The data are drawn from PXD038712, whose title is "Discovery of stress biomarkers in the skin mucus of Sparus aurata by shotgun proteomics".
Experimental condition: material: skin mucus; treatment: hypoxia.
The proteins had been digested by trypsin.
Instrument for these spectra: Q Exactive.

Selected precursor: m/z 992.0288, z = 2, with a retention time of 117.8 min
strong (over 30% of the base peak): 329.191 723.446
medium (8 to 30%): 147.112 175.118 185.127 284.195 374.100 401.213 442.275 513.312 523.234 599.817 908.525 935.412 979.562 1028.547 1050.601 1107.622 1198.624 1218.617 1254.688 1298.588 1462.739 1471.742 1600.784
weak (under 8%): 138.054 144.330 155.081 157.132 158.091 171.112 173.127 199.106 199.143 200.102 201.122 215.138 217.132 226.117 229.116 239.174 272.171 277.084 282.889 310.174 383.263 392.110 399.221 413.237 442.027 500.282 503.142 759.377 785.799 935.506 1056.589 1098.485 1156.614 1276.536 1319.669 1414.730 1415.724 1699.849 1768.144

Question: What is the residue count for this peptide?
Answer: 20 residues long.

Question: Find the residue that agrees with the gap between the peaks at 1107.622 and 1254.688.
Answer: Taking the difference yields 147.066, in agreement with phenylalanine (F), residue mass 147.068.

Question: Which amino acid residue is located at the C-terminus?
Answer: Arginine (R).

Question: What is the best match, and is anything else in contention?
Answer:
- IAVVEGC(cam)FGAAGQPLAIPGR [almost certain, 99%]

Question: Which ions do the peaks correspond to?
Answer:
mz,ion
155.081,internal-PG
157.132,a2
158.091,y1-NH3
171.112,internal-AV
175.118,y1
185.127,b2
199.143,internal-VV
200.102,internal-GAA
201.122,internal-VE-CO
226.117,internal-QP
229.116,internal-VE
284.195,b3
329.191,y3
383.263,b4
399.221,internal-AVVE
442.275,y4
513.312,y5
723.446,y7
908.525,y9
979.562,y10
1050.601,y11
1107.622,y12
1254.688,y13
1414.730,y14
1415.724,y14 13C
1471.742,y15
1600.784,y16
1699.849,y17

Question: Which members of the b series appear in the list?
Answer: b2, b3 and b4.

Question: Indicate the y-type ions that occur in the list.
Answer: y1, y3, y4, y5, y7, y9, y10, y11, y12, y13, y14, y15, y16 and y17.